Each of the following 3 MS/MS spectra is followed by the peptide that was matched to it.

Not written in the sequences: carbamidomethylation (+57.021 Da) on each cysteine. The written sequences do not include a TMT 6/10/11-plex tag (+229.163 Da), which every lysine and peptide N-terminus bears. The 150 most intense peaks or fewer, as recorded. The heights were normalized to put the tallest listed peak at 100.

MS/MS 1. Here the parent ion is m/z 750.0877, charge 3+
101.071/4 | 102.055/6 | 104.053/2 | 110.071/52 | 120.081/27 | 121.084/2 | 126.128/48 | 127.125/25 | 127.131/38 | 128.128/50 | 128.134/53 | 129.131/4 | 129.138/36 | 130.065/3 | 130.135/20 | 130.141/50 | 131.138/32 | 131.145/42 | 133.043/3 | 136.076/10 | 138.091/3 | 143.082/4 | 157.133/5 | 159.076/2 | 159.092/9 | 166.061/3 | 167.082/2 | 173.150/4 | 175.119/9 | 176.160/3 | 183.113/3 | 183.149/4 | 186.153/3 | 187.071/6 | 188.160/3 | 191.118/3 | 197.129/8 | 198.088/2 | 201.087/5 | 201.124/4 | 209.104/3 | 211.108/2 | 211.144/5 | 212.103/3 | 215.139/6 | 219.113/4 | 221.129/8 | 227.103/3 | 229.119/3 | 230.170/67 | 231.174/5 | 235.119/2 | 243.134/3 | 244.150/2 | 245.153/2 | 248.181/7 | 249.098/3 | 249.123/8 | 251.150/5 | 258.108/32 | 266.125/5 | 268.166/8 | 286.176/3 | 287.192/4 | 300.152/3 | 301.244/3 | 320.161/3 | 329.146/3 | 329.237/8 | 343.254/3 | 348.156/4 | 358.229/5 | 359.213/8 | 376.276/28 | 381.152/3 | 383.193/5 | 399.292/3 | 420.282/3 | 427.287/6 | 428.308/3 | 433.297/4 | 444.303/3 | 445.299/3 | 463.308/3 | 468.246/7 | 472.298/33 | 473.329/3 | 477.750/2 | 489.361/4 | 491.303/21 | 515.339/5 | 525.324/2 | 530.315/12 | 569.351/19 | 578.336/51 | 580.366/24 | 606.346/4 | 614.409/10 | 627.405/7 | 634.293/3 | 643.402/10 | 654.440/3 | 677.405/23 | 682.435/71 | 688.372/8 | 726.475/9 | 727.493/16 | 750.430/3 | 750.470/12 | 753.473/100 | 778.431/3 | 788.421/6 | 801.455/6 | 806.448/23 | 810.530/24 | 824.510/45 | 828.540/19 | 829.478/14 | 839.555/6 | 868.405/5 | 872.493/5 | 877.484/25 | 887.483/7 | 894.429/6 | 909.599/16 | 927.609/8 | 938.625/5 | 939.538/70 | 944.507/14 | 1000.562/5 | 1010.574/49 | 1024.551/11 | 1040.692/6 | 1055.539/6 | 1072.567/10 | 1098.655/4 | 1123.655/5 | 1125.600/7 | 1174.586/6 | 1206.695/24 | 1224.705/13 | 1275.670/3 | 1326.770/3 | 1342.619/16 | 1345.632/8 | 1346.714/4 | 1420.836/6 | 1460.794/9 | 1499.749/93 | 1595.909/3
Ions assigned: 102.06 -> E immonium | 120.08 -> F immonium | 121.08 -> F immonium 13C | 126.13 -> reporter ion | 127.13 -> reporter ion | 127.13 -> reporter ion | 128.13 -> reporter ion | 128.13 -> reporter ion | 129.13 -> reporter ion | 129.14 -> reporter ion | 130.14 -> reporter ion | 130.14 -> reporter ion | 131.14 -> reporter ion | 131.15 -> reporter ion | 143.08 -> internal AA | 159.08 -> internal AD-CO | 183.15 -> internal LP-CO | 187.07 -> internal AD | 191.12 -> internal FA-CO | 197.13 -> internal LT-H2O | 201.09 -> internal AE | 201.12 -> internal EV-CO | 211.11 -> internal EV-H2O | 211.14 -> internal LP | 215.14 -> internal LT | 219.11 -> internal FA | 221.13 -> internal TF-CO | 229.12 -> internal EV | 230.17 -> cleaved tag | 231.17 -> cleaved tag 13C | 249.12 -> internal TF | 258.11 -> internal AAD | 268.17 -> internal ALT-H2O | 286.18 -> internal ALT | 320.16 -> internal TFA | 329.15 -> internal AADA | 348.16 -> internal FAE | 359.21 -> b1 | 427.29 -> internal SK-H2O | 444.30 -> a2 | 445.30 -> internal SK | 468.25 -> internal PLAAD | 472.30 -> b2 | 491.30 -> y2 | 569.35 -> b3 | 578.34 -> y3 | 654.44 -> a4 | 677.41 -> y4 | 682.44 -> b4 | 753.47 -> b5 | 806.45 -> y5 | 824.51 -> b6 | 877.48 -> y6 | 939.54 -> b7 | 1010.57 -> b8 | 1024.55 -> y7 | 1123.66 -> b9 | 1125.60 -> y8 | 1206.70 -> b10-H2O | 1224.71 -> b10
Leading candidate: ELPLAADALTFAEVSKD (99%)
Modifications: only the fixed ones
Source protein: Plakophilin-3 (PKP3, Q9Y446)

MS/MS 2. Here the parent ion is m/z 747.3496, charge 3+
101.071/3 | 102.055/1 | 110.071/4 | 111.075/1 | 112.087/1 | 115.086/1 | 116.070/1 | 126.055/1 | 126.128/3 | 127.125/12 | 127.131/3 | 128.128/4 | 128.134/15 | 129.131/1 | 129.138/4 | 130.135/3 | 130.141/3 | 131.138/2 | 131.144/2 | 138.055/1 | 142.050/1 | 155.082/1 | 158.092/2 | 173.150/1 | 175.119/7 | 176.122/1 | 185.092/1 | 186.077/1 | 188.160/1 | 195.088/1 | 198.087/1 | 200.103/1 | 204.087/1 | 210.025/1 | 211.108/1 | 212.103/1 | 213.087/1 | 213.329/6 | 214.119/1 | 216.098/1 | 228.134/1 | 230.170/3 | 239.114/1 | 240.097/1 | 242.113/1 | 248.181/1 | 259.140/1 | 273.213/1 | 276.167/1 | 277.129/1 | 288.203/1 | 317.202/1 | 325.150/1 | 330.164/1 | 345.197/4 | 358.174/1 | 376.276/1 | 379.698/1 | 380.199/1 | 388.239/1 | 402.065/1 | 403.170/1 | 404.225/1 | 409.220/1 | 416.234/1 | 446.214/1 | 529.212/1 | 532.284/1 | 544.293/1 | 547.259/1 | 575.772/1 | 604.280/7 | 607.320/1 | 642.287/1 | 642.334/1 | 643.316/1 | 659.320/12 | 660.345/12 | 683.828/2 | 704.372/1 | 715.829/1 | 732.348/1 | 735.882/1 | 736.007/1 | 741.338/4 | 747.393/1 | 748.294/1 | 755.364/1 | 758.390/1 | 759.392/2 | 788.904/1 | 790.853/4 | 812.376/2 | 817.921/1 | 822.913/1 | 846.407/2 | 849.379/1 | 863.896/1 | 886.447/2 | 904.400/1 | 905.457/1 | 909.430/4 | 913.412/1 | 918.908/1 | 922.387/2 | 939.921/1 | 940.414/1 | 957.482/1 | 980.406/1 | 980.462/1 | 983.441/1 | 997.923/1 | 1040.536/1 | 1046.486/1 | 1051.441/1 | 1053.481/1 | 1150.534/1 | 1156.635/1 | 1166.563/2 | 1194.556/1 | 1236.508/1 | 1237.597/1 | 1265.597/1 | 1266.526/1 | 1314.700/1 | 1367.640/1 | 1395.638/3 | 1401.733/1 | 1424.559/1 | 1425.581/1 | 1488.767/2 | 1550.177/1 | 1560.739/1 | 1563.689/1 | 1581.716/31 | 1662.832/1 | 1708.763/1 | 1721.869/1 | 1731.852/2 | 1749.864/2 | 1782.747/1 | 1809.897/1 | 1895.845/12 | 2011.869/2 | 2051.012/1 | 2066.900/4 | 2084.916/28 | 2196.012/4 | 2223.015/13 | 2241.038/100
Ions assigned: 101.07 -> Q immonium | 112.09 -> R-NH3 immonium | 126.13 -> reporter ion | 127.13 -> reporter ion | 127.13 -> reporter ion | 128.13 -> reporter ion | 128.13 -> reporter ion | 129.13 -> reporter ion | 129.14 -> reporter ion | 130.14 -> reporter ion | 130.14 -> reporter ion | 131.14 -> reporter ion | 131.14 -> reporter ion | 158.09 -> y1-NH3 | 175.12 -> y1 | 176.12 -> y1 13C | 230.17 -> cleaved tag | 259.14 -> y2-NH3 | 276.17 -> y2 | 317.20 -> a1 | 345.20 -> b1 | 358.17 -> internal QQT | 388.24 -> a2 | 404.23 -> y3 | 416.23 -> b2 | 532.28 -> y4 | 544.29 -> b3 | 642.29 -> y11++ | 642.33 -> y5-H2O | 643.32 -> y5-NH3 | 659.32 -> b4 | 660.35 -> y5 | 758.39 -> b5 | 846.41 -> y7 | 886.45 -> b6 | 904.40 -> y16-NH3++ | 939.92 -> y17-NH3++ | 957.48 -> b7 | 980.41 -> y8-NH3 | 1051.44 -> y9-NH3 | 1266.53 -> y11-NH3 | 1581.72 -> y14 | 1708.76 -> b14 | 1895.85 -> y17
Leading candidate: DAQDVQASQAEADQQQTR and a sodium ion in place of a proton (+21.982 Da), position not fixed by the fragments (90%)
Source protein: Ribosome-binding protein 1 (RRBP1, Q9P2E9)

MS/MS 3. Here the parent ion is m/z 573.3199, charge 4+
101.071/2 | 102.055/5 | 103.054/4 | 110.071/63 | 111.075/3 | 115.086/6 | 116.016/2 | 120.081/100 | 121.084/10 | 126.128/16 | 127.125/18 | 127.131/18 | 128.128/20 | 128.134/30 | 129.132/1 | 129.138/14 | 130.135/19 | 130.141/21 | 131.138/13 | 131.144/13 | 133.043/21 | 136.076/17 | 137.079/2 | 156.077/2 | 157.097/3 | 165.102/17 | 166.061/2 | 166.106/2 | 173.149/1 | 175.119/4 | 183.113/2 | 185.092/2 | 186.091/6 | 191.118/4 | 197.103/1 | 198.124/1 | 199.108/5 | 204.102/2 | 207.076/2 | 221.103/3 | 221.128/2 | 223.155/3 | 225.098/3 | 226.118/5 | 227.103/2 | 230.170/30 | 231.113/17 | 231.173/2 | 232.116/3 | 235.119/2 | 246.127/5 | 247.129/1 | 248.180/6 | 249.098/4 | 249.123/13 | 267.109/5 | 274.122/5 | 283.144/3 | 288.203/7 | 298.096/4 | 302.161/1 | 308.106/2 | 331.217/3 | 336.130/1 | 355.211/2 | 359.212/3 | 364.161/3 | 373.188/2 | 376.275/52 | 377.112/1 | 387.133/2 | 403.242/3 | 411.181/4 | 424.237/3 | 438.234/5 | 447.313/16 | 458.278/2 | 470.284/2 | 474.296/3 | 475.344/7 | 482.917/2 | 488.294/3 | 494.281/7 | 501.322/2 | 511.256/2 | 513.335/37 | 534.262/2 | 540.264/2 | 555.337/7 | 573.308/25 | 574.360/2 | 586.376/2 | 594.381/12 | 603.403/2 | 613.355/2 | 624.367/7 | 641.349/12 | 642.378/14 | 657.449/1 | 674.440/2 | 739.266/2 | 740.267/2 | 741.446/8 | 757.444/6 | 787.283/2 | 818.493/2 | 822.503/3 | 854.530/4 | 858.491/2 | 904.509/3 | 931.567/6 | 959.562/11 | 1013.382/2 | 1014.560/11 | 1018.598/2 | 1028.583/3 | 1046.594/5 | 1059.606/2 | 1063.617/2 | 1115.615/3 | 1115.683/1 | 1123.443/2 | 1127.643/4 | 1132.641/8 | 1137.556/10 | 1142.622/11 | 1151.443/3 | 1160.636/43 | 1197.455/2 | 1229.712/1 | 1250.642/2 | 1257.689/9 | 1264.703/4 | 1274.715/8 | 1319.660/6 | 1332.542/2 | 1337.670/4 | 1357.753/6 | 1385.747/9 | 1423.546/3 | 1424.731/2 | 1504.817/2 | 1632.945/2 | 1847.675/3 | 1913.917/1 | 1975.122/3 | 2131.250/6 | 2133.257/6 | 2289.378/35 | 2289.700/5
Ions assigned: 101.07 -> Q immonium | 102.06 -> E immonium | 110.07 -> H immonium | 111.08 -> H immonium 13C | 120.08 -> F immonium | 121.08 -> F immonium 13C | 126.13 -> reporter ion | 127.13 -> reporter ion | 127.13 -> reporter ion | 128.13 -> reporter ion | 128.13 -> reporter ion | 129.13 -> reporter ion | 129.14 -> reporter ion | 130.14 -> reporter ion | 130.14 -> reporter ion | 131.14 -> reporter ion | 131.14 -> reporter ion | 136.08 -> Y immonium | 137.08 -> Y immonium 13C | 197.10 -> internal HS-CO | 198.12 -> internal PQ-CO | 199.11 -> internal PE-CO | 225.10 -> internal HS | 226.12 -> internal PQ | 227.10 -> internal PE | 230.17 -> cleaved tag | 231.17 -> cleaved tag 13C | 355.21 -> b4++ | 373.19 -> internal PQF | 376.28 -> y1 | 403.24 -> b5-NH3++ | 447.31 -> y2 | 594.38 -> y3 | 757.44 -> y4 | 822.50 -> b5 | 904.51 -> y5 | 931.57 -> a6 | 959.56 -> b6 | 1018.60 -> a7 | 1028.58 -> b7-H2O | 1046.59 -> b7 | 1132.64 -> a8 | 1142.62 -> b8-H2O | 1160.64 -> b8 | 1257.69 -> b9 | 1357.75 -> a10 | 1385.75 -> b10
Leading candidate: RPPELHSNPQFYFAK isolated at M+1 (99%)
Modifications: only the fixed ones
Source protein: Calpain-14 (CAPN14, A8MX76)

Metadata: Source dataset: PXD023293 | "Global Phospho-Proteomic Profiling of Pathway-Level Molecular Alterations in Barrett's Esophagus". Species of origin: Homo sapiens. The sample was digested using trypsin. Instrument of acquisition: Q Exactive HF-X. Processing: isotope clusters collapsed and converted to charge 1; other peaks left as measured.